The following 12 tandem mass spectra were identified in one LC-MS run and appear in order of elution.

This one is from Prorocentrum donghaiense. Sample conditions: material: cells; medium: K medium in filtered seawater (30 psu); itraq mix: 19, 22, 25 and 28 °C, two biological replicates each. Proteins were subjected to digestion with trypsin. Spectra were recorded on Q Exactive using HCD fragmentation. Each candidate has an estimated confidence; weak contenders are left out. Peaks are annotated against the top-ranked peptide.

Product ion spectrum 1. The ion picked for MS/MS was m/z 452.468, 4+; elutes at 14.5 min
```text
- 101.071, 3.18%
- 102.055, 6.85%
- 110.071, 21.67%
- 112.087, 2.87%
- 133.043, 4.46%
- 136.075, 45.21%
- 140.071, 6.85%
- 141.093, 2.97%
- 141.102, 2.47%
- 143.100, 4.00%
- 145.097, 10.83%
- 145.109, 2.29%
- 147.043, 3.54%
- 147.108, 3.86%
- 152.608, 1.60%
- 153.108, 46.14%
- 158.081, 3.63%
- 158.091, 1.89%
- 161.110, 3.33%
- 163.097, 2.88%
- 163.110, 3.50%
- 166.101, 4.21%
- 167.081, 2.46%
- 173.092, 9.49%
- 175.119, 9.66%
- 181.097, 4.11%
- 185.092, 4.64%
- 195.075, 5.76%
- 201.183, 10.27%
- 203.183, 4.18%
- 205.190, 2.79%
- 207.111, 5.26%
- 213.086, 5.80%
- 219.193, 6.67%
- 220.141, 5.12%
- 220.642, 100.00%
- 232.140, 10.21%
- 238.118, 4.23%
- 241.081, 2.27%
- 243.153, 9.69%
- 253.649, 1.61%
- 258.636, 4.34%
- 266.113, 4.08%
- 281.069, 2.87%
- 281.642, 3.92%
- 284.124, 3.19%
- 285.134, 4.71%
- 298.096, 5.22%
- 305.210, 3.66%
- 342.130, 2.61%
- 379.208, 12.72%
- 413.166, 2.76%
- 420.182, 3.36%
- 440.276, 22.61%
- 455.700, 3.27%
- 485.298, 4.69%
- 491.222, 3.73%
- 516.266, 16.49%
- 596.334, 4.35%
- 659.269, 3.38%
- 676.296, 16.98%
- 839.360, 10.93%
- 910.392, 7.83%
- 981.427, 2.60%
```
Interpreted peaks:
- 175.119: y1+ +R
- 232.140: y2+ +G
- 379.208: y3+ +F
- 516.266: y4+ +H
- 258.636: y4++
- 676.296: y5+ +C[Carbamidomethyl]
- 839.360: y6+ +Y
- 420.182: y6++
- 910.392: y7+ +A
- 455.700: y7++
- 981.427: y8+ +A
- 491.222: y8++
- 596.334: b2+ +[iTRAQ8plex]-YQ
- 158.091: y1-NH3+
- 659.269: y5-NH3+
- 440.276: a1+
- 101.071: imm Q
- 102.055: imm E
- 110.071: imm H
- 112.087: imm R-NH3
- 133.043: imm C(cam)
- 136.075: imm Y
- 305.210: intact tag
Best hit: [iTRAQ8plex]-YQETAAYC[Carbamidomethyl]HFGR
Confidence in the match: near certain, 99%

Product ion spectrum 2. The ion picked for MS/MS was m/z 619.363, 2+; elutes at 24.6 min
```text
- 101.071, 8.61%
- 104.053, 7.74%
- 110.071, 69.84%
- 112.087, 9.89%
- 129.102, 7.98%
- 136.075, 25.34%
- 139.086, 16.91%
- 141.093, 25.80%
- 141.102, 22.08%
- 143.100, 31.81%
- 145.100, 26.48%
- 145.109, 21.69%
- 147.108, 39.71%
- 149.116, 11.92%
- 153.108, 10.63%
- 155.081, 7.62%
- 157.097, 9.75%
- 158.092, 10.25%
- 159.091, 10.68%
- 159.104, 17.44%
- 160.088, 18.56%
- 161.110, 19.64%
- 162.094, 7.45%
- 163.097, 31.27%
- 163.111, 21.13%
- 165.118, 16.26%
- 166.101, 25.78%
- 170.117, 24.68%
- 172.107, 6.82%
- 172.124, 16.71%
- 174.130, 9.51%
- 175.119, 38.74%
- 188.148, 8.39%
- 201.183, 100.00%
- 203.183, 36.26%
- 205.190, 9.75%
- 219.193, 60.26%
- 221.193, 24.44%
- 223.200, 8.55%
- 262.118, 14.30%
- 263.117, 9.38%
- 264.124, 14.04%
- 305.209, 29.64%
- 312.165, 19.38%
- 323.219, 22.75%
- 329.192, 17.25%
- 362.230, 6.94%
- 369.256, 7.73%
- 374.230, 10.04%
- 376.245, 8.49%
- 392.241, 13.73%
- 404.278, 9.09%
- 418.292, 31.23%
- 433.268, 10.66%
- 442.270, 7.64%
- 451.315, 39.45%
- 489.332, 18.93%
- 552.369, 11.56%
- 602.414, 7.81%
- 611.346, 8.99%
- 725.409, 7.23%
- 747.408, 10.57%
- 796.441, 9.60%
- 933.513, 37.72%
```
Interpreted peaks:
- 175.119: y1+ +R
- 329.192: y3+ +PG
- 442.270: y4+ +I
- 747.408: y7+ +YAA
- 392.241: b1+ +[iTRAQ8plex]-S
- 725.409: b4+ +VYA
- 796.441: b5+ +A
- 158.092: y1-NH3+
- 312.165: y3-NH3+
- 112.087: imm R-NH3
- 136.075: imm Y
- 305.209: intact tag
Best hit: [iTRAQ8plex]-SVYAAIPGR
Confidence in the match: very likely, 90%

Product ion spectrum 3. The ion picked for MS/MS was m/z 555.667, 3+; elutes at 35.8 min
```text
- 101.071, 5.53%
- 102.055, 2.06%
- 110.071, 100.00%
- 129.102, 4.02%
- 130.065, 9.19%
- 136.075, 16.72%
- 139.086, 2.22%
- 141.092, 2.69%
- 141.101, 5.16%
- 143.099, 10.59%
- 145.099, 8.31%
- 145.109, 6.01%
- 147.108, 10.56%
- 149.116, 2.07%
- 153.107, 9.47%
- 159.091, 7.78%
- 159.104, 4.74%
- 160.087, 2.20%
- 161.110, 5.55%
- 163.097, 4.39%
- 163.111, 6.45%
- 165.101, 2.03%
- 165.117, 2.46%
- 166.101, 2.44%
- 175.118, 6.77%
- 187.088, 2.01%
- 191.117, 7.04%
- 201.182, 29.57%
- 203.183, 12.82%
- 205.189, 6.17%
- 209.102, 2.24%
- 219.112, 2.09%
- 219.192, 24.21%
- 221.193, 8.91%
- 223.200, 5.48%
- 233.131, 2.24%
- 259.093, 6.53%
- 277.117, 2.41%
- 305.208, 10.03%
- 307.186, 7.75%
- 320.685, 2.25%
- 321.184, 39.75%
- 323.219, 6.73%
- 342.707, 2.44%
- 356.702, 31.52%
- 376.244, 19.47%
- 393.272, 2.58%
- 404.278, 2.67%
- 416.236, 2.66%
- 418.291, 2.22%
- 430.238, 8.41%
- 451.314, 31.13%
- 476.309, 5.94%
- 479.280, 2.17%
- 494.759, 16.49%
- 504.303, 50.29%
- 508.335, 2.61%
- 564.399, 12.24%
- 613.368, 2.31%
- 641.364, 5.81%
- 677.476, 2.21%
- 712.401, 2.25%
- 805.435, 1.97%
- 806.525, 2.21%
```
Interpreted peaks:
- 451.314: y1+ +K[iTRAQ8plex]
- 564.399: y2+ +L
- 677.476: y3+ +L
- 806.525: y4+ +E
- 376.244: b1+ +[iTRAQ8plex]-A
- 504.303: b2+ +Q
- 641.364: b3+ +H
- 321.184: b3++
- 712.401: b4+ +A
- 356.702: b4++
- 430.238: b5++ +F
- 494.759: b6++ +E
- 476.309: a2+
- 613.368: a3+
- 191.117: internal AF-CO
- 209.102: internal HA
- 219.112: internal AF
- 277.117: internal FE
- 101.071: imm Q
- 102.055: imm E
- 110.071: imm H
- 305.208: intact tag
Best hit: [iTRAQ8plex]-AQHAFELLK[iTRAQ8plex]
Confidence in the match: near certain, 99%

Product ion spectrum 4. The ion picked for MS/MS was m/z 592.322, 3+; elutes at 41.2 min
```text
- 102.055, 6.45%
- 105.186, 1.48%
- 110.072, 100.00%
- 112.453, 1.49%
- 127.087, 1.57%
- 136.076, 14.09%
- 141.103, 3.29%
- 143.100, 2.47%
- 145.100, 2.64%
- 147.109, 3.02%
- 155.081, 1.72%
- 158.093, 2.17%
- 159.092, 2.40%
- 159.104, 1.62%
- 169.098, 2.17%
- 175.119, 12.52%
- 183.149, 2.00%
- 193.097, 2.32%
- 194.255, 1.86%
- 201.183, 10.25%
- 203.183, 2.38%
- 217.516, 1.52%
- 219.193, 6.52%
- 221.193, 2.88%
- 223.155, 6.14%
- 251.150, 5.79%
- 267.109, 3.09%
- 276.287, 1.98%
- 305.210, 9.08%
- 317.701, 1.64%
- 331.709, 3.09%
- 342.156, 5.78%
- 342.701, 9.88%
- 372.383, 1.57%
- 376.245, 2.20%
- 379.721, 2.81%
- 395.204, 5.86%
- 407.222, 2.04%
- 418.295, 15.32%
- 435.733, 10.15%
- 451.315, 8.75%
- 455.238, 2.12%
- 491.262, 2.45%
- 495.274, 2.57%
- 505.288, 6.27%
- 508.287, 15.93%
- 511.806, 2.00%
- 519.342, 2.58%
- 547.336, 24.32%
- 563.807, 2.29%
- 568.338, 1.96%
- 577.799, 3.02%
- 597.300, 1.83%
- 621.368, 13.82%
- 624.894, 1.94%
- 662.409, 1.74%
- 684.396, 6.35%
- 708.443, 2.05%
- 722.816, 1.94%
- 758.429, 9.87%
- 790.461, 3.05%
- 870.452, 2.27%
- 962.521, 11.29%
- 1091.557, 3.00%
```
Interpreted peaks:
- 175.119: y1+ +R
- 395.204: y3+ +GY
- 508.287: y4+ +L
- 621.368: y5+ +I
- 758.429: y6+ +H
- 379.721: y6++
- 962.521: y8+ +GF
- 1091.557: y9+ +E
- 418.295: b1+ +[iTRAQ8plex]-L
- 547.336: b2+ +E
- 684.396: b3+ +H
- 342.701: b3++
- 407.222: b4++ +E
- 870.452: b5+ +G
- 435.733: b5++
- 577.799: b7++ +FH
- 158.093: y1-NH3+
- 491.262: y4-NH3+
- 519.342: a2+
- 223.155: internal HI-CO
- 251.150: internal HI
- 267.109: internal EH
- 342.156: internal GFH
- 455.238: internal GFHI
- 102.055: imm E
- 110.072: imm H
- 136.076: imm Y
- 305.210: intact tag
Best hit: [iTRAQ8plex]-LEHEGFHILGYR
Confidence in the match: near certain, 99%

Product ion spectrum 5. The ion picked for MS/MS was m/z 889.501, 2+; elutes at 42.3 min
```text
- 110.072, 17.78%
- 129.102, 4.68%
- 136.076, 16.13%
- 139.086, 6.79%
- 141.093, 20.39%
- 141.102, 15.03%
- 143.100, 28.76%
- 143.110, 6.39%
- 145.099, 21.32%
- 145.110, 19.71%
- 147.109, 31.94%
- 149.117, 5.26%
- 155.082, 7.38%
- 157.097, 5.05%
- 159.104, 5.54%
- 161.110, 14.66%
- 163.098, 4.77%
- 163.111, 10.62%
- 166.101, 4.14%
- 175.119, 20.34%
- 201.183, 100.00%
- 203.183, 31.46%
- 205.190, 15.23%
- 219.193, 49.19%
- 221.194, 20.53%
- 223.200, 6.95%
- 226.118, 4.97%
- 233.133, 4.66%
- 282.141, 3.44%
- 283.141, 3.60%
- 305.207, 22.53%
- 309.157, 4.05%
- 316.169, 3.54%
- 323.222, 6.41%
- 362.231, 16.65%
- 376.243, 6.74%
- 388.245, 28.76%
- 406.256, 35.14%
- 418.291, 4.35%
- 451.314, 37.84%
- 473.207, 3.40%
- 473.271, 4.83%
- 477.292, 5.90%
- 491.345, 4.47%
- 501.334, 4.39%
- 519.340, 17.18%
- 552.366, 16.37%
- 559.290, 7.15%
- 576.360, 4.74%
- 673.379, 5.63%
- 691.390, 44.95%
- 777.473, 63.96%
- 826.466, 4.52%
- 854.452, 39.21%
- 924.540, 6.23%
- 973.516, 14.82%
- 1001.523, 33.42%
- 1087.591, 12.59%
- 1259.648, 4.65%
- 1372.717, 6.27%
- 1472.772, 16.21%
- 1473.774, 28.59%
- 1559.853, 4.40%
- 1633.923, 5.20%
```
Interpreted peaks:
- 451.314: y1+ +K[iTRAQ8plex]
- 552.366: y2+ +T
- 777.473: y5+ +PGA
- 924.540: y6+ +F
- 1087.591: y7+ +Y
- 1259.648: y9+ +GD
- 1372.717: y10+ +L
- 406.256: b1+ +[iTRAQ8plex]-T
- 519.340: b2+ +L
- 576.360: b3+ +G
- 691.390: b4+ +D
- 854.452: b5+ +Y
- 1001.523: b6+ +F
- 501.334: b2-H2O+
- 673.379: b4-H2O+
- 491.345: a2+
- 973.516: a6+
- 226.118: internal PGA
- 136.076: imm Y
Best hit: [iTRAQ8plex]-TLGDYFPGATK[iTRAQ8plex]
Confidence in the match: near certain, 99%

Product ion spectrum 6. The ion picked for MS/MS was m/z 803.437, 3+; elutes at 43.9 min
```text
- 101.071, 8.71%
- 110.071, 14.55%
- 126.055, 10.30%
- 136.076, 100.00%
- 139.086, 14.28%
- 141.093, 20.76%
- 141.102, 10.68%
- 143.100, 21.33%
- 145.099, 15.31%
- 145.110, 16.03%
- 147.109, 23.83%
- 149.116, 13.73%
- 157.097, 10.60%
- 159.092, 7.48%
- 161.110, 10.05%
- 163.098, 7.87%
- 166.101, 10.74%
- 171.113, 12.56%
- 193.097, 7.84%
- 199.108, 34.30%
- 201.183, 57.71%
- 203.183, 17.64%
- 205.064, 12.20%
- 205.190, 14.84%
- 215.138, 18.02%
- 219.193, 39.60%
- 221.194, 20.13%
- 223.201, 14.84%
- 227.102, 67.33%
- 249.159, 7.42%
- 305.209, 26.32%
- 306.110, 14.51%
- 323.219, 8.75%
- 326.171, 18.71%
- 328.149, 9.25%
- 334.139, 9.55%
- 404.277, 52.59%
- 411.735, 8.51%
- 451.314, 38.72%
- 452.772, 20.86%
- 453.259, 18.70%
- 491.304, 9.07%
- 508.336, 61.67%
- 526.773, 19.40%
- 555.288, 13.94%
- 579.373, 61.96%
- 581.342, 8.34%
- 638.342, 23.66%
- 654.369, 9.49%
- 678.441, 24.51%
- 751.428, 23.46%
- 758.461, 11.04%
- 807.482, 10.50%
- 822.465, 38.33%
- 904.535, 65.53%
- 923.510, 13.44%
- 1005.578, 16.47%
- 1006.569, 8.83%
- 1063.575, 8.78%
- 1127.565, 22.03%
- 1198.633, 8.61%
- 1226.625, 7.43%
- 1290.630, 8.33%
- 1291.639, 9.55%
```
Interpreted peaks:
- 451.314: y1+ +K[iTRAQ8plex]
- 508.336: y2+ +G
- 579.373: y3+ +A
- 678.441: y4+ +V
- 807.482: y5+ +E
- 904.535: y6+ +P
- 452.772: y6++
- 1005.578: y7+ +T
- 404.277: b1+ +[iTRAQ8plex]-V
- 491.304: b2+ +S
- 638.342: b3+ +M[Oxidation]
- 751.428: b4+ +L
- 822.465: b5+ +A
- 923.510: b6+ +T
- 1127.565: b8+ +M[Oxidation]G
- 1290.630: b9+ +Y
- 758.461: b5-CH4SO+
- 1063.575: b8-CH4SO+
- 1226.625: b9-CH4SO+
- 171.113: internal VA
- 199.108: internal TP
- 205.064: internal M[Oxidation]G
- 215.138: internal IT
- 227.102: internal PE
- 306.110: internal TM[Oxidation]G
- 326.171: internal PEV
- 328.149: internal TPE
- 136.076: imm Y
- 305.209: intact tag
- 1291.639: b9+ isotope
Best hit: [iTRAQ8plex]-VSM[Oxidation]LATM[Oxidation]GYITPEVAGK[iTRAQ8plex]
Confidence in the match: near certain, 99%

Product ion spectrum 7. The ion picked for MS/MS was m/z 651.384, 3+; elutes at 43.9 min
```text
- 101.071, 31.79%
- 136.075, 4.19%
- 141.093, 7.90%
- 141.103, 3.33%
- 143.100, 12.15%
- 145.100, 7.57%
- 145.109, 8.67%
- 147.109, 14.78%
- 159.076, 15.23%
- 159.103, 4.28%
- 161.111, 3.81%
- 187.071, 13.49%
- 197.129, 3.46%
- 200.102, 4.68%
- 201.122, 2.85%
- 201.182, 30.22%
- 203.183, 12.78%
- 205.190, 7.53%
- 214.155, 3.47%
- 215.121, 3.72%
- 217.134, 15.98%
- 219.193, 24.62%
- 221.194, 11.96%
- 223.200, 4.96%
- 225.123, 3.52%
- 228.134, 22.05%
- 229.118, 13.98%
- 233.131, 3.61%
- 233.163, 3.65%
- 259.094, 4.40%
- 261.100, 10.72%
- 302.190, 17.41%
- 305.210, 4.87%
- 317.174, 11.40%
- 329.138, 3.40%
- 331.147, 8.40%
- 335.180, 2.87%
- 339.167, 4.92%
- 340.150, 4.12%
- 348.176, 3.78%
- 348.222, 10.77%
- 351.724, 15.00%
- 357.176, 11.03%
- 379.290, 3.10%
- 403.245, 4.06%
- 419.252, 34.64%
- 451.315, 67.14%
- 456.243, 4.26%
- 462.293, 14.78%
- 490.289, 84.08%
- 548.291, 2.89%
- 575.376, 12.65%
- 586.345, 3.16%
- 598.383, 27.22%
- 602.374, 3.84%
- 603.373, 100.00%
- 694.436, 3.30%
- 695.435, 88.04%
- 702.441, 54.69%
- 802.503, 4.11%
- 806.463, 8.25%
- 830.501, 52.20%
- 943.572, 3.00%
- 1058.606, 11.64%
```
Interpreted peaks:
- 451.315: y1+ +K[iTRAQ8plex]
- 598.383: y2+ +F
- 695.435: y3+ +P
- 348.222: y3++
- 419.252: b1+ +[iTRAQ8plex]-N
- 490.289: b2+ +A
- 603.373: b3+ +I
- 702.441: b4+ +V
- 830.501: b5+ +Q
- 943.572: b6+ +I
- 1058.606: b7+ +D
- 806.463: y4-NH3+
- 586.345: b3-NH3+
- 462.293: a2+
- 575.376: a3+
- 802.503: a5+
- 159.076: internal DA-CO
- 187.071: internal DA
- 200.102: internal AQ
- 201.122: internal ID-CO
- 228.134: internal VQ
- 229.118: internal ID
- 357.176: internal QID
- 456.243: internal VQID
- 101.071: imm Q
- 305.210: intact tag
Best hit: [iTRAQ8plex]-NAIVQIDAQPFK[iTRAQ8plex]
Confidence in the match: near certain, 99%

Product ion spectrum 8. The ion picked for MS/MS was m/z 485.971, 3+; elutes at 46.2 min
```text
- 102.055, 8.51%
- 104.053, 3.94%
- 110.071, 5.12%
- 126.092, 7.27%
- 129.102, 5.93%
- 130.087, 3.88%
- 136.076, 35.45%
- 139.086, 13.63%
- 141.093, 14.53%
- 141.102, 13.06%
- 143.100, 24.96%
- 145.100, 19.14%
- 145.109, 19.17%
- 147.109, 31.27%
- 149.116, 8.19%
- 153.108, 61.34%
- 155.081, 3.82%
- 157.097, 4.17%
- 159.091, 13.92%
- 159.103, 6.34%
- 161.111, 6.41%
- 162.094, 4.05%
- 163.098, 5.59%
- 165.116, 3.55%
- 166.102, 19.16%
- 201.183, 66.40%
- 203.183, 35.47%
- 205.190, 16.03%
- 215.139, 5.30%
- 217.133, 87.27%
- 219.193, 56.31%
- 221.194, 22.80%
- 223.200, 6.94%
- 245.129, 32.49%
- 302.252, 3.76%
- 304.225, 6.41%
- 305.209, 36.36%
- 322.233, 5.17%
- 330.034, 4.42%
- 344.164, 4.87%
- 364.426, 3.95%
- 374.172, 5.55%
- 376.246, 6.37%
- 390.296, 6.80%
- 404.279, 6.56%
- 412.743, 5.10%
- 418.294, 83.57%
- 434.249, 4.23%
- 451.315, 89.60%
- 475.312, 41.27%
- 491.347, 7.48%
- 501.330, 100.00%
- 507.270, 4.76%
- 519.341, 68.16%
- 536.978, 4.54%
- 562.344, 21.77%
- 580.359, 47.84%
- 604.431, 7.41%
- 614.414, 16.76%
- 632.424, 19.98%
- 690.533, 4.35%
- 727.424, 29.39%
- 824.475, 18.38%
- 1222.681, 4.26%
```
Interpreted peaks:
- 451.315: y1+ +K[iTRAQ8plex]
- 580.359: y2+ +E
- 727.424: y3+ +F
- 824.475: y4+ +P
- 412.743: y4++
- 418.294: b1+ +[iTRAQ8plex]-L
- 519.341: b2+ +T
- 632.424: b3+ +I
- 562.344: y2-H2O+
- 501.330: b2-H2O+
- 614.414: b3-H2O+
- 390.296: a1+
- 491.347: a2+
- 604.431: a3+
- 102.055: imm E
- 305.209: intact tag
Best hit: [iTRAQ8plex]-LTIPFEK[iTRAQ8plex]
Confidence in the match: near certain, 99%

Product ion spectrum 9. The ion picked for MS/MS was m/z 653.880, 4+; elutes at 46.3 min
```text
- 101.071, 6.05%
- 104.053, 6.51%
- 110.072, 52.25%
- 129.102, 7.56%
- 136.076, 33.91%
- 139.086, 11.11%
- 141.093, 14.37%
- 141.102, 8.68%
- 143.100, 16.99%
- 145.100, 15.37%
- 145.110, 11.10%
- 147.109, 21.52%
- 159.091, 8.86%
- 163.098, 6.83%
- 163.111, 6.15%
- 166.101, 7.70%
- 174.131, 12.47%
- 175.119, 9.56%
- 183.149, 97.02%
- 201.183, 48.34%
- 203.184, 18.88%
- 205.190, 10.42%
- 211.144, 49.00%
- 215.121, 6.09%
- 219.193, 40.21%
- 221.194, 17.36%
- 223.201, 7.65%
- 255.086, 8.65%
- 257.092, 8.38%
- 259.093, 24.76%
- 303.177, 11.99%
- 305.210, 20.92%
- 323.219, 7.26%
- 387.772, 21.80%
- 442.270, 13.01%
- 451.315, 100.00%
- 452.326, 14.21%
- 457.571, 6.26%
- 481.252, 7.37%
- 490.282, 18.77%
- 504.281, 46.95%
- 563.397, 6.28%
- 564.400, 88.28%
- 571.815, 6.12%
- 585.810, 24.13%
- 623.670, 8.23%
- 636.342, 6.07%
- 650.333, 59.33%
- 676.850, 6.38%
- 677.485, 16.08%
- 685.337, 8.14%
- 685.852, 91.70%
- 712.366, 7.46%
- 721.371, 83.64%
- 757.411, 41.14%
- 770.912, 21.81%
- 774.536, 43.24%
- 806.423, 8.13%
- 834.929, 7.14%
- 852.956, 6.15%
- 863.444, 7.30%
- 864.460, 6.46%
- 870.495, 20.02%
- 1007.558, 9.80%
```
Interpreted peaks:
- 451.315: y1+ +K[iTRAQ8plex]
- 564.400: y2+ +I
- 677.485: y3+ +I
- 774.536: y4+ +P
- 387.772: y4++
- 442.270: b1+ +[iTRAQ8plex]-H
- 757.411: b4+ +TVD
- 870.495: b5+ +I
- 1007.558: b6+ +H
- 504.281: b6++
- 585.810: b7++ +Y
- 650.333: b8++ +E
- 685.852: b9++ +A
- 457.571: b9+++
- 721.371: b10++ +A
- 481.252: b10+++
- 806.423: b12++ +VA
- 834.929: b13++ +G
- 863.444: b14++ +G
- 676.850: b9-H2O++
- 712.366: b10-H2O++
- 183.149: internal IP-CO
- 211.144: internal IP
- 110.072: imm H
- 136.076: imm Y
- 305.210: intact tag
Best hit: [iTRAQ8plex]-HTVDIHYEAAVAGGIPIIK[iTRAQ8plex]
Confidence in the match: near certain, 99%

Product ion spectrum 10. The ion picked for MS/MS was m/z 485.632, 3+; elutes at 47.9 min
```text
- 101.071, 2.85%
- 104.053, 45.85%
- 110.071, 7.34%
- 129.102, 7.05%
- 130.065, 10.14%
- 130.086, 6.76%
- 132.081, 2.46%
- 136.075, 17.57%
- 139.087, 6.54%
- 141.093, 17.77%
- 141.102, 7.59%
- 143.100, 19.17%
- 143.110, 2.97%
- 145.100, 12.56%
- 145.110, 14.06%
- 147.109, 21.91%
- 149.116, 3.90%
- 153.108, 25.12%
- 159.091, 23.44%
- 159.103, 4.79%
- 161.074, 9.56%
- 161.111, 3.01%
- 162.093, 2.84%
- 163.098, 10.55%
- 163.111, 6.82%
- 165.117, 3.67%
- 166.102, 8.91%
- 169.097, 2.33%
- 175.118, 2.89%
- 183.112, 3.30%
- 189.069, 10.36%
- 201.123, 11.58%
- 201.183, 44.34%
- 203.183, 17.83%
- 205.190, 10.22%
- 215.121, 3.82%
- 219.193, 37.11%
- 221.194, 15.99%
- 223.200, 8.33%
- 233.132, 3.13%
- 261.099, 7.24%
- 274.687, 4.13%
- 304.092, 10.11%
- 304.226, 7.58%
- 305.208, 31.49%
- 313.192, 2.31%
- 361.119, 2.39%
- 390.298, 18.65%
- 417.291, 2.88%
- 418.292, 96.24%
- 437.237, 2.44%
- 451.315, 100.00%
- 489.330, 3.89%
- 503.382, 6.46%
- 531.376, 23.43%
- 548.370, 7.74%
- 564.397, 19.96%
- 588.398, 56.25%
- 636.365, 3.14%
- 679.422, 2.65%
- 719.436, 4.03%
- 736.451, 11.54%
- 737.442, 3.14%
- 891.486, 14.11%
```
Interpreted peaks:
- 451.315: y1+ +K[iTRAQ8plex]
- 564.397: y2+ +L
- 679.422: y3+ +D
- 736.451: y4+ +G
- 418.292: b1+ +[iTRAQ8plex]-L
- 531.376: b2+ +L
- 588.398: b3+ +G
- 719.436: b4+ +M
- 891.486: b6+ +GD
- 390.298: a1+
- 503.382: a2+
- 161.074: internal GM-CO
- 189.069: internal GM
- 304.092: internal MGD
- 104.053: imm M
- 305.208: intact tag
Best hit: [iTRAQ8plex]-LLGMGDLK[iTRAQ8plex]
Confidence in the match: near certain, 99%

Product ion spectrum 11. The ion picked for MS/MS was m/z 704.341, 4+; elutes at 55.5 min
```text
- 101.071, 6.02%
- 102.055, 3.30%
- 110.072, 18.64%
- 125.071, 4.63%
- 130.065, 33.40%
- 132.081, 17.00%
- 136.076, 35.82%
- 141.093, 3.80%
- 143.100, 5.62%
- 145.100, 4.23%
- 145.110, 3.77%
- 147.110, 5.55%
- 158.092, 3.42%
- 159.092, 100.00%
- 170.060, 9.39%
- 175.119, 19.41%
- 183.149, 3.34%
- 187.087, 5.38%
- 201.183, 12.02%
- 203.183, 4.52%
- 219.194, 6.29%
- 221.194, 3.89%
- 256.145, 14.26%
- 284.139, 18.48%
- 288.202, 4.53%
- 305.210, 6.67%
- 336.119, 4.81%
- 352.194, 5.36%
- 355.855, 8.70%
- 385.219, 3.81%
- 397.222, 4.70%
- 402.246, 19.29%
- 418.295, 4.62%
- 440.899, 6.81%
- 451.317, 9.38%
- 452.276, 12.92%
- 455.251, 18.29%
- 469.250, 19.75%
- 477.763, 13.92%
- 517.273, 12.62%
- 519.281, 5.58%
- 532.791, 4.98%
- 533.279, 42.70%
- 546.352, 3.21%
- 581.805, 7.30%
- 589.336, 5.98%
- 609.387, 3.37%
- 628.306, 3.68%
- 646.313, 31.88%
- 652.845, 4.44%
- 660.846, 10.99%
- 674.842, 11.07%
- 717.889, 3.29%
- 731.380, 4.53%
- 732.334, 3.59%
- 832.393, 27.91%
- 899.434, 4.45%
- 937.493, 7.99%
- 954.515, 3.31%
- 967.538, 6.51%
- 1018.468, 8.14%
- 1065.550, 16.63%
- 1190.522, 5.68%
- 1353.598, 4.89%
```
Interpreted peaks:
- 175.119: y1+ +R
- 288.202: y2+ +I
- 402.246: y3+ +N
- 517.273: y4+ +D
- 646.313: y5+ +E
- 832.393: y6+ +W
- 1018.468: y7+ +W
- 1190.522: y9+ +GD
- 452.276: b1+ +[iTRAQ8plex]-F
- 589.336: b2+ +H
- 352.194: b4++ +GG
- 937.493: b6+ +PH
- 469.250: b6++
- 1065.550: b7+ +Q
- 533.279: b7++
- 355.855: b7+++
- 581.805: b8++ +P
- 674.842: b9++ +W
- 731.380: b10++ +I
- 158.092: y1-NH3+
- 385.219: y3-NH3+
- 628.306: y5-H2O+
- 256.145: internal PW-CO
- 284.139: internal PW
- 336.119: internal YGD
- 397.222: internal PWI
- 732.334: internal PWIYGD
- 101.071: imm Q
- 102.055: imm E
- 110.072: imm H
- 136.076: imm Y
- 159.092: imm W
- 305.210: intact tag
Best hit: [iTRAQ8plex]-FHGGPHQPWIYGDWWEDNIR
Confidence in the match: near certain, 99%

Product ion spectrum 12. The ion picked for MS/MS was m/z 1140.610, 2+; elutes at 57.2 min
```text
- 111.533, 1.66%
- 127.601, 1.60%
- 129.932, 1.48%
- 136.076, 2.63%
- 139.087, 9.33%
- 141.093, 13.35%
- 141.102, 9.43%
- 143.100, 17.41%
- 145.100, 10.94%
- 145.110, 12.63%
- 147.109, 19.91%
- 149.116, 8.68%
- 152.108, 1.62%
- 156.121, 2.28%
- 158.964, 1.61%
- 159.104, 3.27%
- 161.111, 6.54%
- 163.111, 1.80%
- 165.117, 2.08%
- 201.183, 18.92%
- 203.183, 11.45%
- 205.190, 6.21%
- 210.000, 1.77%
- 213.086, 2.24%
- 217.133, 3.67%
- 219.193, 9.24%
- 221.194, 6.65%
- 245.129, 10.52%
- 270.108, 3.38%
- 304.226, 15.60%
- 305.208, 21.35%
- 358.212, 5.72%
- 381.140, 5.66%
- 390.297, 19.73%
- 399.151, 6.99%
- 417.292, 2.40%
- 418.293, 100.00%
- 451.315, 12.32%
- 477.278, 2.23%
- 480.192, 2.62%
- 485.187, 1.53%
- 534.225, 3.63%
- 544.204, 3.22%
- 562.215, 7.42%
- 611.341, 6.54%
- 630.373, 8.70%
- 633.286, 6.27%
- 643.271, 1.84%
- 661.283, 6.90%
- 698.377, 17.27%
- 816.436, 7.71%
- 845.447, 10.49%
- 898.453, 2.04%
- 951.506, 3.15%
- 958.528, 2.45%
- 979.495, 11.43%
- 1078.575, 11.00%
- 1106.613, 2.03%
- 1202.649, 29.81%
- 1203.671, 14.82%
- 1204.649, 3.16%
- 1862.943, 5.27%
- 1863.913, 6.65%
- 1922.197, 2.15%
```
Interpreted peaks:
- 451.315: y1+ +K[iTRAQ8plex]
- 611.341: y2+ +C[Carbamidomethyl]
- 698.377: y3+ +S
- 845.447: y4+ +F
- 958.528: y5+ +L
- 1202.649: y7+ +PF
- 1862.943: y13+
- 418.293: b1+ +[iTRAQ8plex]-L
- 630.373: b3+ +PD
- 816.436: b5+ +GE
- 979.495: b6+ +Y
- 1078.575: b7+ +V
- 390.297: a1+
- 951.506: a6+
- 213.086: internal PD
- 217.133: internal PF-CO
- 245.129: internal PF
- 270.108: internal PDG
- 358.212: internal PFL
- 399.151: internal PDGE
- 562.215: internal PDGEY
- 661.283: internal PDGEYV
- 136.076: imm Y
- 305.208: intact tag
Best hit: [iTRAQ8plex]-LPDGEYVPFLFSC[Carbamidomethyl]K[iTRAQ8plex]
Confidence in the match: near certain, 99%